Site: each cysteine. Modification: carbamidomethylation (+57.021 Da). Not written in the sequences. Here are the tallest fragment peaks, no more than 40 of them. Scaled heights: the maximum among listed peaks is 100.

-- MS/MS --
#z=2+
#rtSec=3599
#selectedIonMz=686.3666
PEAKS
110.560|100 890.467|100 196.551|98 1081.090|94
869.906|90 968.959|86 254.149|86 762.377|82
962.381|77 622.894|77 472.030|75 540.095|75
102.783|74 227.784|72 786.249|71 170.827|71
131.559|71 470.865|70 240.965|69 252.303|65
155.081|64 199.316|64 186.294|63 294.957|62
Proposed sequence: GPVEVKVDEFPR - probable, 90%
Molecular formula: C62H98N16O19 | Theoretical neutral mass: 1370.7194 Da | Intensity explained: 18% | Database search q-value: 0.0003
Marked peaks:
155.081: b2
254.149: b3
762.377: y6
890.467: y7

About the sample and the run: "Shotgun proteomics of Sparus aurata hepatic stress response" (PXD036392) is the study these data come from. Origin (species): Sparus aurata. Experimental condition: material: liver; trial: overcrowding; time: 54 days. Digest: trypsin. The experiment used Q Exactive as its mass spectrometer.